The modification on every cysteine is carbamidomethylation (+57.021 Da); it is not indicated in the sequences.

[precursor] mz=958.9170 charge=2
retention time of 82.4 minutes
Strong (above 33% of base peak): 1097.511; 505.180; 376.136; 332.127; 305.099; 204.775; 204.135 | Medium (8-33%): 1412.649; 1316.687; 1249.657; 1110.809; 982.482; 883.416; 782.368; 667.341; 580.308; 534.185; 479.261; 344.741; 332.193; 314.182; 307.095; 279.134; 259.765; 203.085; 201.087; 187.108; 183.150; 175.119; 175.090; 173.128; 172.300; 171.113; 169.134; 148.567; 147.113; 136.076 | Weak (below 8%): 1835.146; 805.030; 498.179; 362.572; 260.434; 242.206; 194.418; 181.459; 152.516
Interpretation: [Acetyl]-MMAESDLDVTDSTFQGK (very strong, 99%)
Mods: acetylation on the N-terminus
Theoretical neutral mass: 1915.8179 Da
Mass error: +0.8 ppm
Share of listed intensity explained: 61%
Observed mass: 1915.819 Da
Residues the ladder does not order: M1-M2, S5-L7
Fragment matches:
b2 305.099
b3 376.136
b4 505.180
internal-MAE 332.127
y10 1097.511
y2 204.135
y1 147.113
y8 883.416
internal-MA 203.085
y9 982.482
y6 667.341
internal-AE 201.087
y5 580.308
y4 479.261
y7 782.368
y3 332.193
y13 1412.649
y3-H2O 314.182
internal-MA-CO 175.090
y2-NH3 187.108

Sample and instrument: The proteins had been digested by trypsin. MS/MS acquired on Q Exactive.